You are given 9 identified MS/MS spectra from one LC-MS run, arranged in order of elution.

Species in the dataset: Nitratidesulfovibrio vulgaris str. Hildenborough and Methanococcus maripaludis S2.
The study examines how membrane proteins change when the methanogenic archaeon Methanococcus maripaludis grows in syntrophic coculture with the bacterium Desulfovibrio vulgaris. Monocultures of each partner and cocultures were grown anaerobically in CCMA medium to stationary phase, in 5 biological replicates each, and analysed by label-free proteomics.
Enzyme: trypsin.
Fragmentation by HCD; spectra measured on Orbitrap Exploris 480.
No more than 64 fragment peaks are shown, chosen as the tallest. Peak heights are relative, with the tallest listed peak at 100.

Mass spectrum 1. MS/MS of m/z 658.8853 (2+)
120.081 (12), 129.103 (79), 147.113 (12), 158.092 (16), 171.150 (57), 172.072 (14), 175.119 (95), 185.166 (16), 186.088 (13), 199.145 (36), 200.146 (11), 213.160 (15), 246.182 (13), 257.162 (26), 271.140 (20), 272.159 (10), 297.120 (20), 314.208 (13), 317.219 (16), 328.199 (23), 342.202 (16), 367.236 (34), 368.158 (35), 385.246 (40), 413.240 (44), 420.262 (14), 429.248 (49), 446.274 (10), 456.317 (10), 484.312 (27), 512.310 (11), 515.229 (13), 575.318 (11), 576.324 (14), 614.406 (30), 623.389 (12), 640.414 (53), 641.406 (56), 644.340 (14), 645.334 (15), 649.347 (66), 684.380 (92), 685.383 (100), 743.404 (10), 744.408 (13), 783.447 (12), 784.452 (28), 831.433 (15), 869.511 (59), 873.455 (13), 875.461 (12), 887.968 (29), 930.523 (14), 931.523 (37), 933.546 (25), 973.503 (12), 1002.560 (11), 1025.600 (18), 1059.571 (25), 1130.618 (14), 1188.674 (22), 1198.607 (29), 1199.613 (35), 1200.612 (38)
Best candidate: KYGVPVIADGGIK [0.90]
Matched peaks: y(1)-H2O 129.10, y(1) 147.11, y(3) 317.22, y(9) 869.51, y(11) 1025.60, y(12) 1188.67

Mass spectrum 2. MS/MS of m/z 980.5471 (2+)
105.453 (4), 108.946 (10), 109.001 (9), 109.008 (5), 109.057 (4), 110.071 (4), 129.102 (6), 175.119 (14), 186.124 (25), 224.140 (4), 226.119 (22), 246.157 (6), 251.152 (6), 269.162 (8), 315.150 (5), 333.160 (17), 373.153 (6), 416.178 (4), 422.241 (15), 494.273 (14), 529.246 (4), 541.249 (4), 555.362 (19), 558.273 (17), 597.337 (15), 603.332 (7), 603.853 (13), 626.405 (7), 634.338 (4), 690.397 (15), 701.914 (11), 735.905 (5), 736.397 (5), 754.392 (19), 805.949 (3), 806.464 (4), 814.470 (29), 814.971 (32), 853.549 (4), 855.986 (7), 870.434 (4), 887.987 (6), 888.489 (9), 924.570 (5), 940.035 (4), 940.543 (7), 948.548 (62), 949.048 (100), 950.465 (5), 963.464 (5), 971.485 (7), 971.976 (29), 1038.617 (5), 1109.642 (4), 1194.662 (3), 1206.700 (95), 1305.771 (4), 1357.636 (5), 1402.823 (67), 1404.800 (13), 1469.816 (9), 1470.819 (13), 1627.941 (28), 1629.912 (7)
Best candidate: GKM[Oxidation]PQPVPANANLAPLVAR [0.99]
Matched peaks: y(1) 175.12, b(2) 186.12, int(PQ) 226.12, y(2) 246.16, b(3)-CH4SO 269.16, b(3)-H2O 315.15, b(3) 333.16, int(M[Oxidation]PQ) 373.15, int(PQPV) 422.24, b(5)-CH4SO 494.27, b(5)-NH3 541.25, y(5) 555.36, b(5) 558.27, y(12)++ 603.85, y(6) 626.41, b(7)-CH4SO 690.40, y(14)++ 701.91, b(7) 754.39, y(16)-NH3++ 805.95, y(16)++ 814.47, y(16)++ 13C 814.97, y(17)-CH4SO++ 855.99, y(17)++ 887.99, y(17)++ 13C 888.49, y(9) 924.57, precursor-CH4SO++ 948.55, precursor-CH4SO++ 13C 949.05, y(10) 1038.62, y(11) 1109.64, y(12) 1206.70, y(13) 1305.77, y(14) 1402.82, y(16) 1627.94

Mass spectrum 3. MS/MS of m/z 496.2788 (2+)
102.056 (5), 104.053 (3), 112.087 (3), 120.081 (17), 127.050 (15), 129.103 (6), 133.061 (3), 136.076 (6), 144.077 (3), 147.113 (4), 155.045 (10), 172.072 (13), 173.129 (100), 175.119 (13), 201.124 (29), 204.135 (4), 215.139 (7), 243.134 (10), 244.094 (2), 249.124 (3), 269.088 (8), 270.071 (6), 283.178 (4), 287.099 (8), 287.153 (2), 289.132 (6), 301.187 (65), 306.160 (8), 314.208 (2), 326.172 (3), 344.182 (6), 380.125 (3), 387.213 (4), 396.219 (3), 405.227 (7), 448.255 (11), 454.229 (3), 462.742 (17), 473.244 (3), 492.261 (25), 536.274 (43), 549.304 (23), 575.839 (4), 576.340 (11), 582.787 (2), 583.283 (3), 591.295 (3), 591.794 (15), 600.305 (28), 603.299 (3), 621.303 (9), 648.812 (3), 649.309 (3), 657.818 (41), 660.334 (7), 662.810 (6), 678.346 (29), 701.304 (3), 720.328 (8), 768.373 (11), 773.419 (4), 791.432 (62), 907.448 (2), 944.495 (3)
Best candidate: SILETFPGK [0.99]
Matched peaks: immonium E 102.06, immonium F 120.08, y(1)-H2O 129.10, y(1) 147.11, a(2) 173.13, b(2) 201.12, y(2) 204.14, int(LE-CO) 215.14, int(LE) 243.13, int(TF) 249.12, y(3)-H2O 283.18, y(3) 301.19, b(3) 314.21, int(LET-H2O) 326.17, int(LET) 344.18, y(7)-H2O++ 387.21, y(7)++ 396.22, y(4) 448.26, y(5) 549.30, y(6)-H2O 660.33, y(6) 678.35, y(7)-H2O 773.42, y(7) 791.43
Likely also present: GNDQFRFESVMR, 3+, precursor 495.90. Ions: b(2) 172.07, y(1) 175.12, b(3) 287.10, y(2) 306.16, y(3) 405.23, y(4) 492.26, y(5) 621.30, y(6) 768.37

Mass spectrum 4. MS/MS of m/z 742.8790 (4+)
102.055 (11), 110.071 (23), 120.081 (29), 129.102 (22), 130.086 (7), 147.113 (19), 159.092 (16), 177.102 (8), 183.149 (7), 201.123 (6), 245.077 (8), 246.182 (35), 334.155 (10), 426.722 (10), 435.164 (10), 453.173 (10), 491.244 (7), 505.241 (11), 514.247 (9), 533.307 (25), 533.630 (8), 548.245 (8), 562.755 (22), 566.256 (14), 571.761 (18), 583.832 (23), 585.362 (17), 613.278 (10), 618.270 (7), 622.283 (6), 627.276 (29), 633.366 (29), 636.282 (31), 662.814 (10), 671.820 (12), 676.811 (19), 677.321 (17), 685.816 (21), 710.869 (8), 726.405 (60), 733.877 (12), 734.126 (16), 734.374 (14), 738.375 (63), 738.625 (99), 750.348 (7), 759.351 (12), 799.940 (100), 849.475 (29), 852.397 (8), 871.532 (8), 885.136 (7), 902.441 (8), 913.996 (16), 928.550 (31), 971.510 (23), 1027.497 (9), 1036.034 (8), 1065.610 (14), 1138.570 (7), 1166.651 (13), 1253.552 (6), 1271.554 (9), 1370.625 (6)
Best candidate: EGEHIKGFEDEVFWVTHGGKTPLEVK [0.99]
Matched peaks: a(1) 102.06, immonium H 110.07, immonium F 120.08, y(1)-H2O 129.10, y(1)-NH3 130.09, y(1) 147.11, immonium W 159.09, int(VT) 201.12, int(ED) 245.08, y(2) 246.18, int(FW) 334.16, b(4)-H2O 435.16, b(4) 453.17, b(9)-H2O++ 505.24, b(9)++ 514.25, y(10)++ 533.31, y(14)+++ 533.63, b(5)-H2O 548.25, b(10)-H2O++ 562.76, b(5) 566.26, b(10)++ 571.76, y(11)++ 583.83, y(5) 585.36, b(11)-H2O++ 627.28, y(12)++ 633.37, b(11)++ 636.28, b(12)-H2O++ 676.81, b(6)-NH3 677.32, b(12)++ 685.82, y(13)++ 726.41, precursor-H2O++++ 738.38, precursor-NH3++++ 738.63, b(13)-H2O++ 750.35, b(13)++ 759.35, y(14)++ 799.94, y(15)++ 849.48, b(14)++ 852.40, y(8) 871.53, y(23)+++ 885.14, y(16)++ 914.00, y(9) 928.55, y(17)++ 971.51, y(18)++ 1036.03, y(10) 1065.61, y(11) 1166.65, b(11)-H2O 1253.55, b(11) 1271.55, b(12) 1370.63

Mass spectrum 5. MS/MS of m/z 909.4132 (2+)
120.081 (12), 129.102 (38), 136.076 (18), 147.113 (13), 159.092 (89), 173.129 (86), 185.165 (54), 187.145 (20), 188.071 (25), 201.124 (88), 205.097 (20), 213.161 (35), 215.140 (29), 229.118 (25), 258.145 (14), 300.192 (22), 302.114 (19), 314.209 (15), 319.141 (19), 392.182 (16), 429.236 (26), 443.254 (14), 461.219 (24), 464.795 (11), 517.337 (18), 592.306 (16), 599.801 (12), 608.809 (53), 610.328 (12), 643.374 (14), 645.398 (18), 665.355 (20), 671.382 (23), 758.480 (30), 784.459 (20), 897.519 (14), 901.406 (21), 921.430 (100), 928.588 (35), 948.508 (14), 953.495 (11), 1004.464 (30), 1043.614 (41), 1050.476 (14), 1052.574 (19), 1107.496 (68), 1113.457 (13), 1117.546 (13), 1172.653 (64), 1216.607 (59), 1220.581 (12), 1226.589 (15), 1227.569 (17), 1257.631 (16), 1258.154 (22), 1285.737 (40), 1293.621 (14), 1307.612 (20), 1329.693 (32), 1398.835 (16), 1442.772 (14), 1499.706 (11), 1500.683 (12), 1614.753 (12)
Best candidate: TVVEYLKDYDSADNW [0.90]
Matched peaks: immonium Y 136.08, immonium W 159.09, a(2) 173.13, b(2) 201.12, y(1) 205.10, b(3) 300.19, y(2)-NH3 302.11, y(2) 319.14, int(VEY) 392.18, b(4) 429.24, b(5) 592.31, b(8) 948.51, y(9) 1113.46, b(10) 1226.59, b(13) 1499.71
Likely also present: IVSENKITESDILIEDGIIQKIEK, 3+, precursor 909.84. Ions: y(1) 147.11, b(2) 213.16, y(4) 517.34, y(5) 645.40, y(6) 758.48, b(7) 784.46, y(8) 928.59, y(9) 1043.61, y(10) 1172.65, b(11) 1216.61, y(11) 1285.74, b(12) 1329.69, b(13) 1442.77

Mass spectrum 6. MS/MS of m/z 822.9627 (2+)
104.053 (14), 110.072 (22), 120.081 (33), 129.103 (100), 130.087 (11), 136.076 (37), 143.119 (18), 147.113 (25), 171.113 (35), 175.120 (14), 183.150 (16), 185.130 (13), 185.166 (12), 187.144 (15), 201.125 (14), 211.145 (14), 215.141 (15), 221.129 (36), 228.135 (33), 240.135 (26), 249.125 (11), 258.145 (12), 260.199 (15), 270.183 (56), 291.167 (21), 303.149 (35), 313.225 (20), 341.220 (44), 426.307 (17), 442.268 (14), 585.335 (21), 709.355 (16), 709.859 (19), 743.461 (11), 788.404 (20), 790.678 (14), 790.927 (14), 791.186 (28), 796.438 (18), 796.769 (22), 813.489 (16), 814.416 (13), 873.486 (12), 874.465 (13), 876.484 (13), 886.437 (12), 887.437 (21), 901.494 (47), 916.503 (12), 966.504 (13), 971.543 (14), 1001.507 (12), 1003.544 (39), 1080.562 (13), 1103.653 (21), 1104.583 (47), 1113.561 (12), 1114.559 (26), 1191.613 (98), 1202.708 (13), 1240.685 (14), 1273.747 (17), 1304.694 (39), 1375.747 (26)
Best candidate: IGVALSTSDELEAVLK [0.99]
Matched peaks: y(1)-H2O 129.10, y(1)-NH3 130.09, a(2) 143.12, y(1) 147.11, b(2) 171.11, int(GVA) 228.14, y(2) 260.20, b(3) 270.18, a(4) 313.23, b(4) 341.22, y(8) 916.50, y(9) 1003.54, y(10) 1104.58, y(11) 1191.61, y(12) 1304.69, y(13) 1375.75

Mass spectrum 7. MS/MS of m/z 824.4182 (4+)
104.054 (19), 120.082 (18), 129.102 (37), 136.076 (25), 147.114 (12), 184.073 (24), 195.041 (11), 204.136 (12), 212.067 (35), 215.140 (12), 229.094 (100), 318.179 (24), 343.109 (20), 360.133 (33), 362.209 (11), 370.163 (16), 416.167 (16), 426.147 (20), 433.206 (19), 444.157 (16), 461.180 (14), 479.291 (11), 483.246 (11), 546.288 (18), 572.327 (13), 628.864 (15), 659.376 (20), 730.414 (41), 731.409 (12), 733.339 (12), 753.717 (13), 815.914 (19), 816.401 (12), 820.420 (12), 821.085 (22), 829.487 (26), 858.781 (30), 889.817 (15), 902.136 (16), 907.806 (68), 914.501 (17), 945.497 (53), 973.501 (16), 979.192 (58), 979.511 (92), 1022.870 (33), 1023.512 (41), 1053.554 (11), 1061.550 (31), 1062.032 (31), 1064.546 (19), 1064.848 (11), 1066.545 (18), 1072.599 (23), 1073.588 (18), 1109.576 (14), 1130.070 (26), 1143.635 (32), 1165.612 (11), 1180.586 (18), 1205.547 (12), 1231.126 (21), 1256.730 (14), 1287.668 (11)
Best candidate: NNMTIFLTTHYMEEAELLADKVAIIDNGK [0.99]
Matched peaks: immonium M 104.05, immonium F 120.08, y(1)-H2O 129.10, immonium Y 136.08, y(1) 147.11, y(2) 204.14, b(2)-NH3 212.07, int(TI) 215.14, b(2) 229.09, y(3) 318.18, b(3)-NH3 343.11, b(3) 360.13, int(TIF) 362.21, y(4) 433.21, b(4)-NH3 444.16, b(4) 461.18, y(9)++ 479.29, y(5) 546.29, y(11)++ 572.33, y(12)++ 628.86, y(6) 659.38, y(7) 730.41, y(20)+++ 753.72, b(7)-H2O 816.40, y(22)+++ 821.09, y(8) 829.49, y(23)+++ 858.78, y(24)+++ 907.81, y(17)++ 914.50, y(25)+++ 945.50, y(26)+++ 979.19, y(27)+++ 1022.87, y(19)++ 1061.55, y(10) 1072.60, y(20)++ 1130.07, y(11) 1143.64, y(21)++ 1180.59, y(22)++ 1231.13, y(12) 1256.73, y(23)++ 1287.67

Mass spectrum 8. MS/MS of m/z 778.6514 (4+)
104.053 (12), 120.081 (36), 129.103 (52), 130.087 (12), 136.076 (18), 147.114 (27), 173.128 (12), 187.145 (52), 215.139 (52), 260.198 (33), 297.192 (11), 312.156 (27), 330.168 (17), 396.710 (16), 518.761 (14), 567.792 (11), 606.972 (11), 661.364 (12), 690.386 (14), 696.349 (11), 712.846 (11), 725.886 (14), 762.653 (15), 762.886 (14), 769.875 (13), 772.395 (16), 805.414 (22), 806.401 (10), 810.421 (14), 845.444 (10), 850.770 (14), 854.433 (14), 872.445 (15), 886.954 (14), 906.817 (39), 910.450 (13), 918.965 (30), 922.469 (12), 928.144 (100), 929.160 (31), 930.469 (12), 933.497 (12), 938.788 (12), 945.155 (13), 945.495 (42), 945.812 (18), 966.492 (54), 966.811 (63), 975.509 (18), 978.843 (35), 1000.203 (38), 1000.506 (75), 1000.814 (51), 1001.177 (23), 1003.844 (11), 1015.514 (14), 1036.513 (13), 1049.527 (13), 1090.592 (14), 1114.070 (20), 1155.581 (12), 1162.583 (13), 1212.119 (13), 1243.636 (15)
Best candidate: ITDPAKLM[Oxidation]EFIEQEEKM[Oxidation]LKDMVAEIK [0.99]
Matched peaks: immonium M 104.05, immonium F 120.08, y(1)-H2O 129.10, y(1)-NH3 130.09, y(1) 147.11, a(2) 187.15, b(2) 215.14, y(2) 260.20, int(PAK) 297.19, b(3)-H2O 312.16, b(3) 330.17, y(11)++ 661.36, y(6) 690.39, y(12)++ 725.89, precursor-CH4SO++++ 762.65, y(7) 805.41, y(14)-H2O++ 845.44, y(14)++ 854.43, y(15)-CH4SO++ 886.95, y(15)-NH3++ 910.45, y(15)++ 918.97, y(23)+++ 928.14, y(8) 933.50, y(24)+++ 966.49, y(16)++ 975.51, b(9) 1015.51, b(10) 1162.58, y(20)++ 1243.64

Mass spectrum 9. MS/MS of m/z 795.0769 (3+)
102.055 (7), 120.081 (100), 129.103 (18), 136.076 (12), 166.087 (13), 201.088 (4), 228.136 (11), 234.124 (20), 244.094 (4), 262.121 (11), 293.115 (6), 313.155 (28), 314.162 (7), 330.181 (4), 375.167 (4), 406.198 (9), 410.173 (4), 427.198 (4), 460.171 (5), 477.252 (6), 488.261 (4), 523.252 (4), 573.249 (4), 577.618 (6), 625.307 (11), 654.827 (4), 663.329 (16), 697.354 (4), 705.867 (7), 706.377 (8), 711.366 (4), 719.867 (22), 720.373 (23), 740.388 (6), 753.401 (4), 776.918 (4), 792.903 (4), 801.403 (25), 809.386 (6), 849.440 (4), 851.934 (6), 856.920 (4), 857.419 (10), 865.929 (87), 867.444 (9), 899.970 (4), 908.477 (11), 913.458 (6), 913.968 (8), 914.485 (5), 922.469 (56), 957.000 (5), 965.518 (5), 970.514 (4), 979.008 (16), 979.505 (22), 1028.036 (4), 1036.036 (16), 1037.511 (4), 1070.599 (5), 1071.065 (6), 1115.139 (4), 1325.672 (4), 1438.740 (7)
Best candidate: KMDIHKISENEIYEILNFF [0.99]
Matched peaks: immonium E 102.06, immonium F 120.08, immonium Y 136.08, y(1) 166.09, int(LN) 228.14, int(NF-CO) 234.12, int(EN) 244.09, int(NF) 262.12, int(YE) 293.12, y(2) 313.16, b(3) 375.17, int(EIY) 406.20, y(3)-NH3 410.17, y(3) 427.20, int(SENE) 460.17, b(4) 488.26, y(4)-NH3 523.25, b(5) 625.31, b(11)-NH3++ 654.83, b(11)++ 663.33, b(12)-NH3++ 711.37, b(12)++ 719.87, b(12)++ 13C 720.37, b(6) 753.40, b(13)-NH3++ 792.90, b(13)++ 801.40, b(14)-H2O++ 856.92, b(14)-NH3++ 857.42, b(14)++ 865.93, b(15)-H2O++ 913.46, b(15)-NH3++ 913.97, b(15)++ 922.47, b(16)-NH3++ 970.51, b(16)++ 979.01, b(16)++ 13C 979.51, b(17)++ 1036.04, b(11) 1325.67, b(12) 1438.74